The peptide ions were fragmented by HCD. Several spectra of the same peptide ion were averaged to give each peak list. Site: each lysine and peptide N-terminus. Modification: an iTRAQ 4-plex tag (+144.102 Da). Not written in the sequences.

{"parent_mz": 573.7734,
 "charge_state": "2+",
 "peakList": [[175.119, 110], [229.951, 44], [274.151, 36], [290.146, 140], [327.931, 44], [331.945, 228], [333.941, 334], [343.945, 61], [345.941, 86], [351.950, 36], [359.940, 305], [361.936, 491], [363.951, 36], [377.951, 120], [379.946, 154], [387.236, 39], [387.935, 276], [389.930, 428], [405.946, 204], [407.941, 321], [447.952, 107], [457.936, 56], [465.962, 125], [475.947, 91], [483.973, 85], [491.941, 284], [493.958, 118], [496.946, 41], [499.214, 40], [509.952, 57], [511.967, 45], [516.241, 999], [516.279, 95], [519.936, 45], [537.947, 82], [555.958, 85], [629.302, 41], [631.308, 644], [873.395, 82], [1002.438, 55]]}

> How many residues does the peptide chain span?
Residues: 8.

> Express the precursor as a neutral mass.
1145.532 Da; that is (m/z − 1.00728) times 2.

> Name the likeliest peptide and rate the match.
- EIEDPEDR (prob. 0.99)

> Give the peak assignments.
y1 = 175.119 | b1 = 274.151 | y2 = 290.146 | b2 = 387.236 | y4-NH3 = 499.214 | y4 = 516.241 | b3 = 516.279 | b4 = 631.308 | y7 = 873.395

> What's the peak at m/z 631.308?
Peak at m/z 631.308, assigned b4: the first 4 residues (EIED), charge 1+.

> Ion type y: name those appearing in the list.
y1, y2, y4 and y7.

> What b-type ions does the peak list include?
b1, b2, b3 and b4.